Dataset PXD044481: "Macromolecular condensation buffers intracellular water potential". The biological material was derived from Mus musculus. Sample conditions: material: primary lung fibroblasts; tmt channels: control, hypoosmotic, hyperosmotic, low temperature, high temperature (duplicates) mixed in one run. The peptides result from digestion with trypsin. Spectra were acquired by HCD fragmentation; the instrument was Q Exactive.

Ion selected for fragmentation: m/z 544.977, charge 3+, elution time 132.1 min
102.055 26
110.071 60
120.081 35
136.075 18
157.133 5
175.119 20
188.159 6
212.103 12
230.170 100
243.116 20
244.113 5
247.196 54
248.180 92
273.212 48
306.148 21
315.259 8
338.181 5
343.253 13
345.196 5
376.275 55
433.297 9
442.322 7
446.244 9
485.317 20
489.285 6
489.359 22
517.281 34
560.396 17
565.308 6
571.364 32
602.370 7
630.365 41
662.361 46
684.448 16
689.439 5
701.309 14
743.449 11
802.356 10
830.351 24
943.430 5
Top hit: (tmt)-DTALLLDPNIYR
P(correct): 99%
Alternatives: n/a
Share of listed intensity explained: 32%
Backbone bonds with an ion: 9 of 11
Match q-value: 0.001
From protein: Zinc finger protein AEBP2 (Aebp2, Q9Z248)
Measured neutral mass: 1631.909 Da
Order not fixed by the main ion series: L6-D7, N9-I10
Peak annotations:
* 175.12 = y(1)
* 338.18 = y(2)
* 565.31 = y(4)
* 662.36 = y(5)
* 345.20 = b(1)
* 446.24 = b(2)
* 517.28 = b(3)
* 630.37 = b(4)
* 743.45 = b(5)
* 489.29 = a(3)
* 602.37 = a(4)
* 136.08 = Y immonium
* 230.17 = whole tag